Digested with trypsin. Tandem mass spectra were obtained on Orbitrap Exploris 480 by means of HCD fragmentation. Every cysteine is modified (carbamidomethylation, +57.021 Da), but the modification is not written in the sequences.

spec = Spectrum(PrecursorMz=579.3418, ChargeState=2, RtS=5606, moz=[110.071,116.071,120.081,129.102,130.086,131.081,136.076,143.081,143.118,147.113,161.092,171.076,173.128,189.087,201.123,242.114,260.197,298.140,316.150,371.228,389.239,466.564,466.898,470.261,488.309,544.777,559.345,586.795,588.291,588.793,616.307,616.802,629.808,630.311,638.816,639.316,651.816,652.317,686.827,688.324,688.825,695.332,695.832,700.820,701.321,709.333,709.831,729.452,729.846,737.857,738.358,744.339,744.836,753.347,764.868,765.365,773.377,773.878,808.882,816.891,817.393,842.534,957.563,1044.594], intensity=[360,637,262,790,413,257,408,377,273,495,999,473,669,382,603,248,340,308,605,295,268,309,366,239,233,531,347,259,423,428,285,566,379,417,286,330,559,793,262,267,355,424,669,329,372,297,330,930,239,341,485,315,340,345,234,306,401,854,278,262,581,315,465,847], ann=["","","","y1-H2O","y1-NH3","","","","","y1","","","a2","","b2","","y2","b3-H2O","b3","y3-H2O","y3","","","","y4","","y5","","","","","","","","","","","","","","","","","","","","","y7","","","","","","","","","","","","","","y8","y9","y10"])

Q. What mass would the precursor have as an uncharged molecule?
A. 1156.669 Da, from (m/z − 1.00728) × 2.

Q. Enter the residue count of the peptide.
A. 11 amino acid residues.

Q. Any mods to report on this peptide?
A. None to report.

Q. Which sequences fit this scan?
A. ISDLGLAVELK
Confidence in the match: 99%

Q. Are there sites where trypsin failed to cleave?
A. None.